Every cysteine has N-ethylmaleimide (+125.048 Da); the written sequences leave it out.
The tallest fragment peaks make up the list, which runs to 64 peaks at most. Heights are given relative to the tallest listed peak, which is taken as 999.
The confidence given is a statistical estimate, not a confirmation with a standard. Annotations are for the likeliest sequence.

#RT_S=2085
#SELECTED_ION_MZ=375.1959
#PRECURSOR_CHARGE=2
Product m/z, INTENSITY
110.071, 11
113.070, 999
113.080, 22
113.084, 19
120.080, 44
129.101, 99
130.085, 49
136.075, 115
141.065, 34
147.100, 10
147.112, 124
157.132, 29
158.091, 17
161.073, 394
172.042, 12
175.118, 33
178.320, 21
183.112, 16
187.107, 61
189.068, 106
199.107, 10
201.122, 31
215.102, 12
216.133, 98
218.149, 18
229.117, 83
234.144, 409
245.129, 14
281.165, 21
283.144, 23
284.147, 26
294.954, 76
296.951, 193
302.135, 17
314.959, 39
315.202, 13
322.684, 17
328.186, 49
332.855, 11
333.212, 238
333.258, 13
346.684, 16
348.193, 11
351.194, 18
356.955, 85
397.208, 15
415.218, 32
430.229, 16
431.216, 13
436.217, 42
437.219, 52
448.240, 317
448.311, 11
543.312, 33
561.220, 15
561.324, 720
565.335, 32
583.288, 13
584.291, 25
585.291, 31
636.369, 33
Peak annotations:
* 147.112 = y(1) +K
* 234.144 = y(2) +S
* 333.212 = y(3) +V
* 448.240 = y(4) +D
* 561.324 = y(5) +L
* 281.165 = y(5)++
* 346.684 = y(6)++ +M
* 189.068 = b(2) +GM
* 129.101 = y(1)-H2O
* 130.085 = y(1)-NH3
* 216.133 = y(2)-H2O
* 315.202 = y(3)-H2O
* 430.229 = y(4)-H2O
* 431.216 = y(4)-NH3
* 543.312 = y(5)-H2O
* 161.073 = a(2)
* 187.107 = internal VS
* 201.122 = internal LD-CO
* 215.102 = internal DV
* 229.117 = internal LD
* 245.129 = internal ML
* 302.135 = internal DVS
* 328.186 = internal LDV
* 415.218 = internal LDVS
Possible peptides:
#1 GMLDVSK: 60%
#2 GMIDVSK: 35%
The I/L forms fit the peaks equally well.

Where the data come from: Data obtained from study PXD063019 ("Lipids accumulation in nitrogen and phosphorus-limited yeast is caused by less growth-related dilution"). Organisms in this study: Yarrowia lipolytica and Rhodotorula toruloides. Conditions of this sample: strain: IFO0880; material: cells; method: label-free data-dependent acquisition, Orbitrap Fusion Lumos. Proteins were subjected to digestion with trypsin. Acquired with HCD fragmentation.